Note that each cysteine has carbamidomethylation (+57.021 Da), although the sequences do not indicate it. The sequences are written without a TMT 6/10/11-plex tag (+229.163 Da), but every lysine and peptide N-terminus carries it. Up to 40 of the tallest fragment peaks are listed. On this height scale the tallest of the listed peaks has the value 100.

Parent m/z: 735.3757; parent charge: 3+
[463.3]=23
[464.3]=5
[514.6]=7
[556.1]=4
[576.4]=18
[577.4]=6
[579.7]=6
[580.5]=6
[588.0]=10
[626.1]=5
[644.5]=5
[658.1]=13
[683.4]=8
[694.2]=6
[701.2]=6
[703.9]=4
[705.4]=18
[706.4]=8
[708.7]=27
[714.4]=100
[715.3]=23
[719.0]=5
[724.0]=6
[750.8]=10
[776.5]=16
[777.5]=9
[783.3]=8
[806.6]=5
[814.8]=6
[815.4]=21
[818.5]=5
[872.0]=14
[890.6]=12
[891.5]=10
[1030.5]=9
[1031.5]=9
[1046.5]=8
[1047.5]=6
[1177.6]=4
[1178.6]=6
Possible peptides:
#1 IMEQSPDM(+15.99)HNAEISK: leaning
#2 IM(+15.99)EQSPDMHNAEISK: doubtful
These differ only in where the modification sits.
Peaks accounted for for the leading candidate: 463.3 y2; 464.3 y2 iso1; 514.6 y7(2+); 576.4 y3; 577.4 y3 iso1; 580.5 b8-H2O(2+); 588.0 y8(2+); 658.1 b9(2+); 705.4 y4; 706.4 y4 iso1; 714.4 b4-NH3 or b10(2+); 750.8 b11(2+); 776.5 y5; 777.5 y5 iso1; 814.8 b12(2+); 818.5 b5; 890.6 y6; 1030.5 b7; 1177.6 b8

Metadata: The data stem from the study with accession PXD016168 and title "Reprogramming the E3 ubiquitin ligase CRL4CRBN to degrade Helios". Sample from Homo sapiens. Sample details: run type: fraction series; strain: Jurkat; material: cells; health: T-cell acute lymphoblastic leukemia cell line; time: 4 hours; tmt channels: vehicle (DMSO) x3, ALV1 1 µM, ALV2 1 µM; fraction: 9. Protease for the digest: trypsin. Spectra were acquired by CID fragmentation; the instrument was Orbitrap Fusion Lumos. Expect fragment mass errors of up to 0.5 m/z.